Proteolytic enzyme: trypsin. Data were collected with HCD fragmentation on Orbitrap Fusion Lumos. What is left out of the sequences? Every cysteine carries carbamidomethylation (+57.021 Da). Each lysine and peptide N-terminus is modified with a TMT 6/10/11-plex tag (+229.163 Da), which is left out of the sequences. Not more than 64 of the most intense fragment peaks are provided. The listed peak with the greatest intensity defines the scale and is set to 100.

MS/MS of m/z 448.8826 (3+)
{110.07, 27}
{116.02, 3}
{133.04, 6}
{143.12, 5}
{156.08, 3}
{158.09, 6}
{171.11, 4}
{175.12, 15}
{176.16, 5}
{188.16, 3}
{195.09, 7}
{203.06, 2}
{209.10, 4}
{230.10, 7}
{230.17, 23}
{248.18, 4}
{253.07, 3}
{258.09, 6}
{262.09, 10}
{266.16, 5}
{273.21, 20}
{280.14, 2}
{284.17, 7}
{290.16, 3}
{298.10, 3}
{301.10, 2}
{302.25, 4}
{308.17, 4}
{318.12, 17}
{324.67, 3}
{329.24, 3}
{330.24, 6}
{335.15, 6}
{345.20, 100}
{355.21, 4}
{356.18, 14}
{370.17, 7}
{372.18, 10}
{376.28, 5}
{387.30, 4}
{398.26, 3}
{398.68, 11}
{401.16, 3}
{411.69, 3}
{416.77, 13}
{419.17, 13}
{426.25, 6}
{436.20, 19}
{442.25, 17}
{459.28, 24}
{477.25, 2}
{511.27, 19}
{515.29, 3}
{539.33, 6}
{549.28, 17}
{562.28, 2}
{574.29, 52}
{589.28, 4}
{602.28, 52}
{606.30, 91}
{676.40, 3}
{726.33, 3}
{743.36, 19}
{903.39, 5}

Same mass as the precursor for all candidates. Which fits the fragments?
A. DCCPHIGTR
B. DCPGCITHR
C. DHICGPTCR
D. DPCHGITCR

DPCHGITCR, candidate D.

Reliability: very strong
What each peak is:
immonium H	110.07
immonium C(cam)	133.04
GI-CO internal	143.12
y1-NH3	158.09
GI internal	171.11
y1	175.12
HG internal	195.09
PC-CO internal	230.10
tag ion	230.17
PC internal	258.09
TC internal	262.09
CH internal	298.10
HGI internal	308.17
y2-NH3	318.12
y2	335.15
b1	345.20
b4^2+	370.17
y6^2+	372.18
b5^2+	398.68
y3-NH3	419.17
y3	436.20
b2	442.25
y4	549.28
a3	574.29
y5-NH3	589.28
b3	602.28
y5	606.30
y6-NH3	726.33
y6	743.36
y7	903.39